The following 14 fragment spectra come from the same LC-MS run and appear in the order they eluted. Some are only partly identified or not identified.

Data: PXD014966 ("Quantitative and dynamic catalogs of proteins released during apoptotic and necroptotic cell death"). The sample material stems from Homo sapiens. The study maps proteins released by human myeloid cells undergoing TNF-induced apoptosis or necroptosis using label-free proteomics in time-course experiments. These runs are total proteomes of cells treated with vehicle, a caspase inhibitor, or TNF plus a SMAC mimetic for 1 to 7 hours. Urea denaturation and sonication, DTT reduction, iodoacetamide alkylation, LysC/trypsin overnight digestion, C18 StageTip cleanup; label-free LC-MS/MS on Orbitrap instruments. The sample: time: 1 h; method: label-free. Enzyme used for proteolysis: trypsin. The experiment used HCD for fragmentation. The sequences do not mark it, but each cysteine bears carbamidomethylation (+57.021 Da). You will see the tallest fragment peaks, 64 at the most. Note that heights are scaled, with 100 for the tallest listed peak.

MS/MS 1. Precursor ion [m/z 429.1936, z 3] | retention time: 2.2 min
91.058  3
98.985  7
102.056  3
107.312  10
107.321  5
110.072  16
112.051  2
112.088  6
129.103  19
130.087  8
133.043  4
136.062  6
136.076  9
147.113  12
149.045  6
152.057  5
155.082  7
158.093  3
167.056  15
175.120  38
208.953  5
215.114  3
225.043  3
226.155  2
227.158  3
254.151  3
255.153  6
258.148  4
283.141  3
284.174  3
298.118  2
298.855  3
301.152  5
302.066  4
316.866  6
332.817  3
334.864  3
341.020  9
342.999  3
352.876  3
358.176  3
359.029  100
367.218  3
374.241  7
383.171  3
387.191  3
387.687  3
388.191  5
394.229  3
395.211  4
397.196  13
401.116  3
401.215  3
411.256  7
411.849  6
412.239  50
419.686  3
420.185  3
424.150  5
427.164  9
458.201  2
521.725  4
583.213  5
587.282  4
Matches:
1. GSVHSACSSEHK [highly likely]
Precursor error: +5.6 ppm
From protein: Trafficking protein particle complex subunit 10 (TRAPPC10, P48553)
Labelled peaks:
| m/z | ion |
|---|---|
| 102.056 | imm(E) |
| 110.072 | imm(H) |
| 129.103 | y1-H2O |
| 130.087 | y1-NH3 |
| 133.043 | imm(C(cam)) |
| 147.113 | y1 |
| 284.174 | y2 |
| 395.211 | y3-H2O |
| 521.725 | y9²⁺ |
| 587.282 | y5 |

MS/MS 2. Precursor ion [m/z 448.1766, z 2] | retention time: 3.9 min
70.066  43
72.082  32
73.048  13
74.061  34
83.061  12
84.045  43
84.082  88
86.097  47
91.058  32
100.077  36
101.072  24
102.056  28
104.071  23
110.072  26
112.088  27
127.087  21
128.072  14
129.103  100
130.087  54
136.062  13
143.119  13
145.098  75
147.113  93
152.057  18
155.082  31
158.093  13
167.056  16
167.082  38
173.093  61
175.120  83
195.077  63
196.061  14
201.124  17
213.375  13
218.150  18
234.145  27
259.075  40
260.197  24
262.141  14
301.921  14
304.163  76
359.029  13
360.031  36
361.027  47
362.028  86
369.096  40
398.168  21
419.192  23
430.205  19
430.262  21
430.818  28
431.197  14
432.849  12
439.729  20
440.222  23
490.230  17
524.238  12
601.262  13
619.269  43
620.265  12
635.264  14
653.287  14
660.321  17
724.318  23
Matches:
1. EM[+15.9949]EADER [almost certain]
Precursor error: -0.3 ppm
From protein: RNA-binding protein 25 (RBM25, P49756)
Labelled peaks:
| m/z | ion |
|---|---|
| 84.045 | imm(E-H2O) |
| 102.056 | a1 |
| 112.088 | imm(R-NH3) |
| 158.093 | y1-NH3 |
| 175.120 | y1 |
| 259.075 | b2-H2O |
| 304.163 | y2 |
| 419.192 | y3 |
| 490.230 | y4 |
| 601.262 | y5-H2O |
| 619.269 | y5 |

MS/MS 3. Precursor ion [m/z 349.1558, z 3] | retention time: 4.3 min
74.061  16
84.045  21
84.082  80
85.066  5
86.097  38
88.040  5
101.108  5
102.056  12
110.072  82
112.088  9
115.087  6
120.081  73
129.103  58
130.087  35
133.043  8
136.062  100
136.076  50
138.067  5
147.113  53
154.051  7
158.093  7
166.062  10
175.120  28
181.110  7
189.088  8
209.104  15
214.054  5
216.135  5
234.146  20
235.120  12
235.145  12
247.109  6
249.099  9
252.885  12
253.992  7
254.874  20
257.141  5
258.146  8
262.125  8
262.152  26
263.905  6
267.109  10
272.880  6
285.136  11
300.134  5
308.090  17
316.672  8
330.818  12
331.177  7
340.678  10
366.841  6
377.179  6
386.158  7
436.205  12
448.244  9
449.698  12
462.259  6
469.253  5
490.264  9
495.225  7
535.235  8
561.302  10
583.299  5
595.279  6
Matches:
1. FHEHCSTK [highly likely]
Precursor error: +0.8 ppm
From protein: RAF proto-oncogene serine/threonine-protein kinase (RAF1, P04049)
Labelled peaks:
| m/z | ion |
|---|---|
| 74.061 | y1²⁺ |
| 84.045 | imm(E-H2O) |
| 84.082 | imm(K-NH3) |
| 101.108 | imm(K) |
| 102.056 | imm(E) |
| 110.072 | imm(H) |
| 120.081 | imm(F) |
| 129.103 | y1-H2O |
| 130.087 | y1-NH3 |
| 133.043 | imm(C(cam)) |
| 147.113 | y1 |
| 257.141 | a2 |
| 285.136 | b2 |
| 300.134 | y7³⁺ |
| 449.698 | y7²⁺ |
| 495.225 | y4 |

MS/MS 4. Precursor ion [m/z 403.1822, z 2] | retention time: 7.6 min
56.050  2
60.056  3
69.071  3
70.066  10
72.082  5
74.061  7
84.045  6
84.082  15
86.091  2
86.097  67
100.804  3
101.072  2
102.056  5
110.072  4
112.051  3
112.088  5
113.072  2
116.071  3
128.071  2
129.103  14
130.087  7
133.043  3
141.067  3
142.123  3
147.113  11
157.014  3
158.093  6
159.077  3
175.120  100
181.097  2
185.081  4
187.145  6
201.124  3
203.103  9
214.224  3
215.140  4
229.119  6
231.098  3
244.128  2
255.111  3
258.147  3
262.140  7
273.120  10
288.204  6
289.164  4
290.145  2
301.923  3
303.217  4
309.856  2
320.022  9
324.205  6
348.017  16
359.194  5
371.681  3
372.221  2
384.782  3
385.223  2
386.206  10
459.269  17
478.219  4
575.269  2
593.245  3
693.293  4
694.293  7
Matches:
1. TEDTPDK [highly likely]
Precursor error: -0.3 ppm
From protein: Nuclear pore complex protein Nup50 (NUP50, Q9UKX7)
Labelled peaks:
| m/z | ion |
|---|---|
| 70.066 | imm(P) |
| 74.061 | a1 |
| 84.045 | imm(E-H2O) |
| 84.082 | imm(K-NH3) |
| 102.056 | imm(E) |
| 129.103 | y1-H2O |
| 130.087 | y1-NH3 |
| 147.113 | y1 |
| 203.103 | a2 |
| 231.098 | b2 |
| 244.128 | y2-H2O |
| 262.140 | y2 |
| 359.194 | y3 |
| 575.269 | y5 |

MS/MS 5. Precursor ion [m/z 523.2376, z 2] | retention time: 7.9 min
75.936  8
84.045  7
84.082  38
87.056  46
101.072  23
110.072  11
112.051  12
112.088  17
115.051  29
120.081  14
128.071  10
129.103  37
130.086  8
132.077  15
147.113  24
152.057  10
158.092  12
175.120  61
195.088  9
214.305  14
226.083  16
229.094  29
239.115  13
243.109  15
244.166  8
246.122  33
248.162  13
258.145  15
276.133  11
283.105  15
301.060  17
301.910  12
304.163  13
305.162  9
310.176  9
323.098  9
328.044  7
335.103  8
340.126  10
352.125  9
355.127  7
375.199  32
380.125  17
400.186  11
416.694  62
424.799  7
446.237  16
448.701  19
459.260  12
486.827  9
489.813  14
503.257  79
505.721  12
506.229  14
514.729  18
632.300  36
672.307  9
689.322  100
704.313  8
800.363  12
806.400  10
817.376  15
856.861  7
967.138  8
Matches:
1. GGNQGEGAAER [almost certain]
Precursor error: +2.1 ppm
From protein: Acyl-CoA 6-desaturase (FADS2, O95864)
Labelled peaks:
| m/z | ion |
|---|---|
| 84.045 | imm(E-H2O) |
| 87.056 | a2 |
| 101.072 | imm(Q) |
| 112.088 | imm(R-NH3) |
| 115.051 | b2 |
| 158.092 | y1-NH3 |
| 175.120 | y1 |
| 229.094 | b3 |
| 243.109 | int. NQ |
| 304.163 | y2 |
| 340.126 | b4-NH3 |
| 375.199 | y3 |
| 400.186 | y8-H2O²⁺ |
| 446.237 | y4 |
| 503.257 | y5 |
| 514.729 | prec-NH3²⁺ |
| 632.300 | y6 |
| 689.322 | y7 |
| 800.363 | y8-NH3 |
| 817.376 | y8 |

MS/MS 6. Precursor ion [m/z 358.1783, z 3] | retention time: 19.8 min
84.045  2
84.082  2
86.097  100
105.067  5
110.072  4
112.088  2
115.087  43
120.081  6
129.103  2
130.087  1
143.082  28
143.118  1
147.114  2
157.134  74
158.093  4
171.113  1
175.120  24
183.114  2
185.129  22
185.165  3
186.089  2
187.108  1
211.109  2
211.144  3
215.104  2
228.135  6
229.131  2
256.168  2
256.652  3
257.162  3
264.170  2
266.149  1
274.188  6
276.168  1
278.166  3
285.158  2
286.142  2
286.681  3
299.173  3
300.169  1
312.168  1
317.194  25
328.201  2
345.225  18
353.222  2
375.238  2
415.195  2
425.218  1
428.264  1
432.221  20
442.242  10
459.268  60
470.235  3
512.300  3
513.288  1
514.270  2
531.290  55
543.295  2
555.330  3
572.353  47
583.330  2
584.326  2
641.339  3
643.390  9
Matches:
1. SCALEHVTR [almost certain]
Precursor error: -0.1 ppm
From protein: Pleckstrin homology domain-containing family O member 2 (PLEKHO2, Q8TD55)
Labelled peaks:
| m/z | ion |
|---|---|
| 84.045 | imm(E-H2O) |
| 86.097 | imm(L/I) |
| 110.072 | imm(H) |
| 112.088 | imm(R-NH3) |
| 158.093 | y1-NH3 |
| 175.120 | y1 |
| 256.652 | y4²⁺ |
| 276.168 | y2 |
| 312.168 | y5-H2O²⁺ |
| 375.238 | y3 |
| 512.300 | y4 |
| 641.339 | y5 |

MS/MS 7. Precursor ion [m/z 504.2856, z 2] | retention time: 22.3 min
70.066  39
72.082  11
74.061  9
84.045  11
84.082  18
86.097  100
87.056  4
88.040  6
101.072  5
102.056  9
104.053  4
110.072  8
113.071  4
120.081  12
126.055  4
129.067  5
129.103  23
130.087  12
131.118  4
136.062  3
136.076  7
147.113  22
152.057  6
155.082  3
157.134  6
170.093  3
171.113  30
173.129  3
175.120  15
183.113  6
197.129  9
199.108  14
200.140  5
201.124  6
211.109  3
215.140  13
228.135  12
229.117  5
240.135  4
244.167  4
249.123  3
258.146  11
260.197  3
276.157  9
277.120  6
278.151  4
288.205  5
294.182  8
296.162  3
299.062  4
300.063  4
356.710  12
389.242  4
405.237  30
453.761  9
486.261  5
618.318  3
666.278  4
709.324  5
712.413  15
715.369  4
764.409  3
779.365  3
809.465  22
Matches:
1. TPPPAAVAQR [highly likely]
Precursor error: +0.7 ppm
From protein: Tight junction-associated protein 1 (TJAP1, Q5JTD0)
Labelled peaks:
| m/z | ion |
|---|---|
| 70.066 | imm(P) |
| 72.082 | imm(V) |
| 74.061 | a1 |
| 84.045 | imm(Q-NH3) |
| 101.072 | imm(Q) |
| 171.113 | a2 |
| 175.120 | y1 |
| 199.108 | b2 |
| 240.135 | int. PAA |
| 278.151 | b3-H2O |
| 296.162 | b3 |
| 356.710 | y7²⁺ |
| 405.237 | y8²⁺ |
| 453.761 | y9²⁺ |
| 712.413 | y7 |
| 809.465 | y8 |

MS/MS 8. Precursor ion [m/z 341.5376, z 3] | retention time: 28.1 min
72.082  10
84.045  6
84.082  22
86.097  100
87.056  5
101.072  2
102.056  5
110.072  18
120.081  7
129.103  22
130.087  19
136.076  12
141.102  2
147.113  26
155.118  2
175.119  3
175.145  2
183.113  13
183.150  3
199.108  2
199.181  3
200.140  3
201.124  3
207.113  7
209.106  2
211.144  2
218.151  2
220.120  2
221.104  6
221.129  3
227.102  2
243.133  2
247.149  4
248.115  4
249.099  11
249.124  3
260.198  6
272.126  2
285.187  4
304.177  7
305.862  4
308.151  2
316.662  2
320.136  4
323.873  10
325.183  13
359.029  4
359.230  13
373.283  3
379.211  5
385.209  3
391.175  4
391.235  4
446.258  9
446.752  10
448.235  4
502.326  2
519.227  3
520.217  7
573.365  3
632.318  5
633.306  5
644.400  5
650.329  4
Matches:
1. LQHAAELIK [almost certain]
Precursor error: -1.0 ppm
From protein: Programmed cell death 6-interacting protein (PDCD6IP, Q8WUM4)
Labelled peaks:
| m/z | ion |
|---|---|
| 84.045 | imm(E-H2O) |
| 84.082 | imm(K-NH3) |
| 86.097 | imm(L/I) |
| 101.072 | imm(Q) |
| 102.056 | imm(E) |
| 110.072 | imm(H) |
| 129.103 | y1-H2O |
| 130.087 | y1-NH3 |
| 147.113 | y1 |
| 209.106 | int. HA |
| 243.133 | int. EL |
| 260.198 | y2 |
| 272.126 | int. AAE |
| 316.662 | b6-H2O²⁺ |
| 373.283 | y3 |
| 379.211 | b3 |
| 385.209 | int. AAEL |
| 391.235 | y7²⁺ |
| 446.258 | y8-H2O²⁺ |
| 446.752 | y8-NH3²⁺ |
| 502.326 | y4 |
| 573.365 | y5 |
| 632.318 | b6-H2O |
| 633.306 | b6-NH3 |
| 644.400 | y6 |
| 650.329 | b6 |

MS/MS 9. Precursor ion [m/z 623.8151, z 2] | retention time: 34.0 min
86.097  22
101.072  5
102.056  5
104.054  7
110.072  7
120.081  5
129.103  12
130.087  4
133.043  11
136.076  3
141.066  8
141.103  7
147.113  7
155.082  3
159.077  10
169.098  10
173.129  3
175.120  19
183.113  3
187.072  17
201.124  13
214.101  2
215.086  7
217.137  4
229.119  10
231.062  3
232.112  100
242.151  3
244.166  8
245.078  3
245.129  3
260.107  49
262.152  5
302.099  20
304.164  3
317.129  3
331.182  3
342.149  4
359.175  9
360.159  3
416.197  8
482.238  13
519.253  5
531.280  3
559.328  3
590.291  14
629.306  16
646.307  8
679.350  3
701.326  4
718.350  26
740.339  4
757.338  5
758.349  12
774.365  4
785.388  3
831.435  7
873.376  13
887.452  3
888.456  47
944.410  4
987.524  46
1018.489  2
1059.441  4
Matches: unidentified
A peptide near this m/z would explain some peaks: ADDADEFGYSR, charge 2, m/z 623.26; its peaks: y1 175.120, b2 187.072, y2 262.152, b3 302.099, y4 482.238, y5 629.306, y6 758.349, y7 873.376, y8 944.410, y9 1059.441

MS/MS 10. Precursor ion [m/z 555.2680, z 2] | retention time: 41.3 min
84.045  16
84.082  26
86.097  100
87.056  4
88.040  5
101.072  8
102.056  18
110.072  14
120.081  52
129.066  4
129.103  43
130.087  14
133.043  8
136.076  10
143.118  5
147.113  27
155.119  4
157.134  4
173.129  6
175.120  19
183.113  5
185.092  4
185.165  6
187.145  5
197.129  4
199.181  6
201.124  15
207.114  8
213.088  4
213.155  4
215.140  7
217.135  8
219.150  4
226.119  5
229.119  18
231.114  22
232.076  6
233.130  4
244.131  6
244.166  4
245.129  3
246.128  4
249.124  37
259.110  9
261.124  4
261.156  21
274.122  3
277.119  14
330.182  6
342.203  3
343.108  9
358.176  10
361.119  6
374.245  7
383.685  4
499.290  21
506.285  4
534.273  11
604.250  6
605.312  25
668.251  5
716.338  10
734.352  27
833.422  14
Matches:
1. EFVEACLNK [almost certain]
Precursor error: -0.8 ppm
Labelled peaks:
| m/z | ion |
|---|---|
| 84.045 | imm(E-H2O) |
| 84.082 | imm(K-NH3) |
| 86.097 | imm(L/I) |
| 87.056 | imm(N) |
| 102.056 | a1 |
| 120.081 | imm(F) |
| 129.103 | y1-H2O |
| 130.087 | y1-NH3 |
| 133.043 | imm(C(cam)) |
| 147.113 | y1 |
| 201.124 | int. VE-CO |
| 229.119 | int. VE |
| 232.076 | int. AC |
| 244.131 | y2-NH3 |
| 246.128 | int. CL-CO |
| 249.124 | a2 |
| 259.110 | b2-H2O |
| 261.156 | y2 |
| 274.122 | int. CL |
| 277.119 | b2 |
| 343.108 | int. EAC-H2O |
| 358.176 | b3-H2O |
| 361.119 | int. EAC |
| 374.245 | y3 |
| 534.273 | y4 |
| 605.312 | y5 |
| 716.338 | y6-H2O |
| 734.352 | y6 |
| 833.422 | y7 |

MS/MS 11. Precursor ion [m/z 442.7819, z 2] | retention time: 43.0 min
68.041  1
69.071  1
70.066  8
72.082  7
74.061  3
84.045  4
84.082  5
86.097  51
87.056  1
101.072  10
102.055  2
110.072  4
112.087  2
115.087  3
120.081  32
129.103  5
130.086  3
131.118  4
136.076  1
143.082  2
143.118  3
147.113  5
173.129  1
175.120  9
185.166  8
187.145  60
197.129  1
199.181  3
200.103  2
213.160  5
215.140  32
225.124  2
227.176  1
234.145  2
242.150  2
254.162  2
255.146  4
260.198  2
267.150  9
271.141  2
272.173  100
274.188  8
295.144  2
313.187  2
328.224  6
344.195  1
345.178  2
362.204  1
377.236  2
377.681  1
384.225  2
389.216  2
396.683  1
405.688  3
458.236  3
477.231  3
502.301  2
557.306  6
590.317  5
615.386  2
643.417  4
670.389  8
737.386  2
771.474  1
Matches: no confident match

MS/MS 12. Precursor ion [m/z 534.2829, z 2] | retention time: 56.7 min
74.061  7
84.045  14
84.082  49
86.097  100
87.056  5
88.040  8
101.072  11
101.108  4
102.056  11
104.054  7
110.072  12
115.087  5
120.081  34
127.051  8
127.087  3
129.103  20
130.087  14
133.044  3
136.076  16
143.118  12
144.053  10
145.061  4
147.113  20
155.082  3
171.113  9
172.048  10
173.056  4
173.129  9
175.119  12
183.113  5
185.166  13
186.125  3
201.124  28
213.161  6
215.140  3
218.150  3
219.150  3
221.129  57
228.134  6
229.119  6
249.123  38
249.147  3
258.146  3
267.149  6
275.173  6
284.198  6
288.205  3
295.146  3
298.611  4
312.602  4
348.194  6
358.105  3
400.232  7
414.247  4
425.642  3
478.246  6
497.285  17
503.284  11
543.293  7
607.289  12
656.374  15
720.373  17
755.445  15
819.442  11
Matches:
1. TFVLEVM[+15.9949]GR [almost certain]
Precursor error: +2.9 ppm
Labelled peaks:
| m/z | ion |
|---|---|
| 74.061 | a1 |
| 84.045 | imm(E-H2O) |
| 86.097 | imm(L/I) |
| 102.056 | imm(E) |
| 104.054 | imm(M) |
| 120.081 | imm(F) |
| 175.119 | y1 |
| 185.166 | int. VL-CO |
| 201.124 | int. EV-CO |
| 213.161 | int. VL |
| 221.129 | a2 |
| 229.119 | int. EV |
| 249.123 | b2 |
| 295.146 | y5-H2O²⁺ |
| 348.194 | b3 |
| 414.247 | y4-CH4SO |
| 478.246 | y4 |
| 543.293 | y5-CH4SO |
| 607.289 | y5 |
| 656.374 | y6-CH4SO |
| 720.373 | y6 |
| 755.445 | y7-CH4SO |
| 819.442 | y7 |

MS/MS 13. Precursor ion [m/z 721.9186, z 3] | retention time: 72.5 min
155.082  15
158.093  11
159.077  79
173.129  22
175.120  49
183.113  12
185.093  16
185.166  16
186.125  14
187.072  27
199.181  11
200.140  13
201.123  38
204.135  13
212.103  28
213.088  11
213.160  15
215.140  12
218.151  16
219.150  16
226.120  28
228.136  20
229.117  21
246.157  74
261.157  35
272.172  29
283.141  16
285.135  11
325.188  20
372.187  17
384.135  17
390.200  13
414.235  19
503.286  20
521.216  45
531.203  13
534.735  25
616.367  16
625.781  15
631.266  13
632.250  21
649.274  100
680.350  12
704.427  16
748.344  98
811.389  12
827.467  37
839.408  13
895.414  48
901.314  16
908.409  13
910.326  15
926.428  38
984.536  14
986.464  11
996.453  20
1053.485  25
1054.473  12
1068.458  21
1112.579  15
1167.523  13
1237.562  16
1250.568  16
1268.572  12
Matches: not identified

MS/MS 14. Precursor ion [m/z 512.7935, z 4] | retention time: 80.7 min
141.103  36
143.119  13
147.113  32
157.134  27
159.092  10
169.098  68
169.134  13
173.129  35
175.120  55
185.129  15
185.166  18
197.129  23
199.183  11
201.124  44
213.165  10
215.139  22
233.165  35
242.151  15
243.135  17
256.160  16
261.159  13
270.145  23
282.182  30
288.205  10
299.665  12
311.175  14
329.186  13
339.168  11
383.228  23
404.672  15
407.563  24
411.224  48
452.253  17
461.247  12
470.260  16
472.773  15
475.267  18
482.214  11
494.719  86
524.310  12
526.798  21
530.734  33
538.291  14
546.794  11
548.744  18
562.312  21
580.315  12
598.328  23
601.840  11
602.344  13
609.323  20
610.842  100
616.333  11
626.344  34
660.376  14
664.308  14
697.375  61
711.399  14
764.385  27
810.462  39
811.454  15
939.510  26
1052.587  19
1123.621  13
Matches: no confident match